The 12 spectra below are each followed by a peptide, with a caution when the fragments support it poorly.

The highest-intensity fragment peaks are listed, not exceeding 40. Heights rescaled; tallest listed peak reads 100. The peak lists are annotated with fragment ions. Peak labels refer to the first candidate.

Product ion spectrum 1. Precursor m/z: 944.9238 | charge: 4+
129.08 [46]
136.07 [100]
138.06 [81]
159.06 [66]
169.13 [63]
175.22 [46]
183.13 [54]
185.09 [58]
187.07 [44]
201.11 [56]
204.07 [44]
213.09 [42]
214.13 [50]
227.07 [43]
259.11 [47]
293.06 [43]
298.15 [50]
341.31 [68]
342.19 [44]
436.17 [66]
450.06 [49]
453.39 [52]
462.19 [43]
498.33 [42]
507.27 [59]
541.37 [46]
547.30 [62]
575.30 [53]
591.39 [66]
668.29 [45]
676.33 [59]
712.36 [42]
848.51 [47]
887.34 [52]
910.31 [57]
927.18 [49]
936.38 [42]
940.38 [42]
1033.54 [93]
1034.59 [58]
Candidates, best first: no peptide assigned

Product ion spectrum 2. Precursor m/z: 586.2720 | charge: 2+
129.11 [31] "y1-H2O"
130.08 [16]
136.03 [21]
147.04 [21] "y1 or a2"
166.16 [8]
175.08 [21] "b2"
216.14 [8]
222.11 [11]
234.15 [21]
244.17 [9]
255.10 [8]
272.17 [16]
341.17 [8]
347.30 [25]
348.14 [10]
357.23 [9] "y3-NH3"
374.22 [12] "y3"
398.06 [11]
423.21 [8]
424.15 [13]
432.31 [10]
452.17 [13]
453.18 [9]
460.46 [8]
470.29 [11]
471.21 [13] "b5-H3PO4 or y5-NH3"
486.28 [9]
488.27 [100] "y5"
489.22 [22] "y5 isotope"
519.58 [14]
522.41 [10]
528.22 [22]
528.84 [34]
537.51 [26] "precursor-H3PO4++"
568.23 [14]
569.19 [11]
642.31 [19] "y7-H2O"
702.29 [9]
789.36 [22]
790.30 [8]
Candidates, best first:
1) SSS[+79.9663]K[+42.0106]GDGGKVK (confidence 45%)
2) SS[+79.9663]SK[+42.0106]GDGGKVK (confidence 20%)
3) S[+79.9663]SSK[+42.0106]GDGGKVK (confidence 15%)
4) REISS[+79.9663]SPTSK (confidence 5%)
5) other (confidence 15%)

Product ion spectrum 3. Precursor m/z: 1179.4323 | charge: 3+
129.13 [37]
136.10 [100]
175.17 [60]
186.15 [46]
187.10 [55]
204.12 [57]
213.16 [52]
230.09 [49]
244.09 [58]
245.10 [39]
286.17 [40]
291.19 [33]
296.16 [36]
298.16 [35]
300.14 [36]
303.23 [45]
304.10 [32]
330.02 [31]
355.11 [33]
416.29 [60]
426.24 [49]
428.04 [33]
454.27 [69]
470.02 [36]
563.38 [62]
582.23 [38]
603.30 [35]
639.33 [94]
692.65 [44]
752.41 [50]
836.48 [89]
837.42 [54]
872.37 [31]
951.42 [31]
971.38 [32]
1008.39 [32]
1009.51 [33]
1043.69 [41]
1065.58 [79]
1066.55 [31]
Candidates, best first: unknown

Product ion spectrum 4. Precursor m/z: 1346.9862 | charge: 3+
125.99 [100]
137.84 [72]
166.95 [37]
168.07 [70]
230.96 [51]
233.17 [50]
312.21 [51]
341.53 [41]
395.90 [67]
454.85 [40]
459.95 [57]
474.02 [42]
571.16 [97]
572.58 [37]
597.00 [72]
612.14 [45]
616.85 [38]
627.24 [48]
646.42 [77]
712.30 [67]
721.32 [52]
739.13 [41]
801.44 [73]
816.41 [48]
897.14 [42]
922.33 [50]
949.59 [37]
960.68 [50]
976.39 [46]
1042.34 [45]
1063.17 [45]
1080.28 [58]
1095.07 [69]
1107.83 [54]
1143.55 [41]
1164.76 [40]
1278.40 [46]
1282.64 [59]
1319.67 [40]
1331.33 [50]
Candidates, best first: no confident match

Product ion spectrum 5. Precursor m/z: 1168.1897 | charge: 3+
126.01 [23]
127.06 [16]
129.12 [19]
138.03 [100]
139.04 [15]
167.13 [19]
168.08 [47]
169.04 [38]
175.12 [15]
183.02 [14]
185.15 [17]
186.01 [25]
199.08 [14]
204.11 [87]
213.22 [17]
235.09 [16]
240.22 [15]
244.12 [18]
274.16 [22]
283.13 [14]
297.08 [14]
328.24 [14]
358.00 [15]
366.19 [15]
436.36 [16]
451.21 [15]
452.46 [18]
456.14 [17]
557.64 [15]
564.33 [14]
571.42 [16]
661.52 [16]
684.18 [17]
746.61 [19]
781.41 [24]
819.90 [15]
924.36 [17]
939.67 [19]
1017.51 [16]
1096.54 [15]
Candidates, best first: unknown

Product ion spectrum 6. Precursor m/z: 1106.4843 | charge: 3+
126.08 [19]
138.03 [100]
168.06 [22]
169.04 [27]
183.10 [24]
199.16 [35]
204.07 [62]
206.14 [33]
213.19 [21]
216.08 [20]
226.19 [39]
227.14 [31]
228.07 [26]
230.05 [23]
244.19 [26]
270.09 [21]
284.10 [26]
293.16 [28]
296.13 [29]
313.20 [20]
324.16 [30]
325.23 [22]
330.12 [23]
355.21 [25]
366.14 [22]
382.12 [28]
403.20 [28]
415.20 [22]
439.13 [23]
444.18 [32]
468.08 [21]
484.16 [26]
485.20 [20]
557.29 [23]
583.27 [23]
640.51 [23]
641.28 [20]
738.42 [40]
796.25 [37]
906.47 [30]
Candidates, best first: not identified

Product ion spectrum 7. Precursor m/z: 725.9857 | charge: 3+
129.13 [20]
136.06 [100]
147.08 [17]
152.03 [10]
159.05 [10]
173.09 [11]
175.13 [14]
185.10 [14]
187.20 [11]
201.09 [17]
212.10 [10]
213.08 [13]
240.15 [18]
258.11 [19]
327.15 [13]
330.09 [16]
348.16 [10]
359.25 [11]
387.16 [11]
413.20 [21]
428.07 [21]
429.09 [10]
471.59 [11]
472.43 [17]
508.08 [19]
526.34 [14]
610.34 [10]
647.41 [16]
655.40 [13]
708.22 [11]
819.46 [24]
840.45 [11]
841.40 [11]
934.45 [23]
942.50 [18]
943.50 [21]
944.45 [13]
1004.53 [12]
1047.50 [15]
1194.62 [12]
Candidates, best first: no reliable match

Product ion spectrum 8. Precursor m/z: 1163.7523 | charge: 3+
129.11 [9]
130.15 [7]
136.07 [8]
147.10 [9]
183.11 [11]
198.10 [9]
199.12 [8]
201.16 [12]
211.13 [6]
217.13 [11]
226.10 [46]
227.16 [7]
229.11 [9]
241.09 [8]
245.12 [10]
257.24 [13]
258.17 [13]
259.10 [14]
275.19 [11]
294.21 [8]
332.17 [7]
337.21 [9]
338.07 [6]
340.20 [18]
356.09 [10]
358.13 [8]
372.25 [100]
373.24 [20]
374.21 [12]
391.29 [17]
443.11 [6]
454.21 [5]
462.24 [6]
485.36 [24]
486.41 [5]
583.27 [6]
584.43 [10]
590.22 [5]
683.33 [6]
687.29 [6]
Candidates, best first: unidentified

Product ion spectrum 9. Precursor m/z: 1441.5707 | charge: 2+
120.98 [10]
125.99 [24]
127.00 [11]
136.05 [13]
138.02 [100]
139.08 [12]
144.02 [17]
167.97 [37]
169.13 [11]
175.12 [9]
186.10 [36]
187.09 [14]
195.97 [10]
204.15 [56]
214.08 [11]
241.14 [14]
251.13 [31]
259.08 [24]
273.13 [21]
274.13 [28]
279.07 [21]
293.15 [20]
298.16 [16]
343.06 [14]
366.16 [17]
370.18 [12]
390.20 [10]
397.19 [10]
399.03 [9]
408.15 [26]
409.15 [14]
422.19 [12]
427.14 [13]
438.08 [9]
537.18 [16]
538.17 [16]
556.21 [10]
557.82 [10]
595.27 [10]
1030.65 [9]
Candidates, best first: unassigned

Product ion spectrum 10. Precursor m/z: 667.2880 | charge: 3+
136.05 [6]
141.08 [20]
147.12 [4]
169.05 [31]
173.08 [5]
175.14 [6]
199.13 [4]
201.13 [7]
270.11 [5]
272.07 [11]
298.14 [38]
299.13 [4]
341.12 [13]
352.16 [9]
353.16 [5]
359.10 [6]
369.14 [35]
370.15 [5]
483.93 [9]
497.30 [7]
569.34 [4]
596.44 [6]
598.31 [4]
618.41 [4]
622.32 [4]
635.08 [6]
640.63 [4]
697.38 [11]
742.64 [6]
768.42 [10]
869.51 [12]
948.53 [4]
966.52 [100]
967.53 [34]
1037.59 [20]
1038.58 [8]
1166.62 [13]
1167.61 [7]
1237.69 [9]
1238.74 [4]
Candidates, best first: not identified

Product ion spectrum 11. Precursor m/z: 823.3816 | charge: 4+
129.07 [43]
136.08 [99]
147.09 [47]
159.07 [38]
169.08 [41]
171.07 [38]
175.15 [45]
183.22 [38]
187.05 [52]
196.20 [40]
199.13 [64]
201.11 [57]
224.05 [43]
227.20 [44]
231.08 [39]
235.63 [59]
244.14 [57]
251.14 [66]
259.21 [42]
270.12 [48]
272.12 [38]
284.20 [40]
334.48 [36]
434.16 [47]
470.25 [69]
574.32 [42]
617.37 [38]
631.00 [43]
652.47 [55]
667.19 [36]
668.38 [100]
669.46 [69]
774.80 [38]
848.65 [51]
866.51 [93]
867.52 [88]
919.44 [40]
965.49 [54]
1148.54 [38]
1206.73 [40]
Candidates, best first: unknown

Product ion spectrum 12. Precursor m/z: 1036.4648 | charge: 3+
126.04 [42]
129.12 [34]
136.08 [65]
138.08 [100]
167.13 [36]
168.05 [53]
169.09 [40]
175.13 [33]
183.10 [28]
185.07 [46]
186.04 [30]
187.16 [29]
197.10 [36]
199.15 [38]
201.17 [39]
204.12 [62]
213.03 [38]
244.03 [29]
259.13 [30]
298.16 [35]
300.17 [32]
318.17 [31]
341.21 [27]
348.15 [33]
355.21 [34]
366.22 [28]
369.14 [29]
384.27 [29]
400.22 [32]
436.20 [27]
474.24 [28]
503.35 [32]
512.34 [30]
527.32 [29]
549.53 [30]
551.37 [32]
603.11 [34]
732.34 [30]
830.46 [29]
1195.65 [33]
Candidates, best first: none found

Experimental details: The sample comes from Mus musculus. Instrument used: Orbitrap Fusion Lumos. Fragment m/z values are accurate only to about 0.5.